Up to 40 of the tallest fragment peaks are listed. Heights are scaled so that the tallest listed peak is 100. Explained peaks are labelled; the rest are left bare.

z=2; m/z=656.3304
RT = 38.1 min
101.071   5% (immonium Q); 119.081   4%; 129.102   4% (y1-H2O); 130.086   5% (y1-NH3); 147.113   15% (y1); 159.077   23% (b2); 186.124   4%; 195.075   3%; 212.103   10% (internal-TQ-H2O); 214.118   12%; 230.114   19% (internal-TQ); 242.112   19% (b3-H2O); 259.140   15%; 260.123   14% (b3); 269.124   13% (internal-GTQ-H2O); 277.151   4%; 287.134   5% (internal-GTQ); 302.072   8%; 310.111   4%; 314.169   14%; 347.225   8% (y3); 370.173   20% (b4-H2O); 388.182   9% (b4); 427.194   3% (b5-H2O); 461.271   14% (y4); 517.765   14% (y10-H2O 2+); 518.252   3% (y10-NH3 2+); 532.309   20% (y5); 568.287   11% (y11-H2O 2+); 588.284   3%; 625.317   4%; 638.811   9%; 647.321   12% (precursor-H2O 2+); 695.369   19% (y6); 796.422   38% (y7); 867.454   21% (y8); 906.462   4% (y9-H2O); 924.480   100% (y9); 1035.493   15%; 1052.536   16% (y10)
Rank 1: TGTQGATYANSIK
Estimated confidence: likely
Other contenders: TGTQGATYANSLK (long shot)
Leucine and isoleucine cannot be told apart here.
Measured neutral mass: 1310.646 Da

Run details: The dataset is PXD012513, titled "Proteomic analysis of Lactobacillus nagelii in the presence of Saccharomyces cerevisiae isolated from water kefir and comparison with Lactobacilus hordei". Sample details: organism: Liquorilactobacillus hordei; strain: TMW 1.1822; material: whole culture cells; treatment: none (single culture); time: 10 hour; medium: water kefir medium. Enzyme used for proteolysis: trypsin. Instrument: Q Exactive HF (fragmentation by HCD).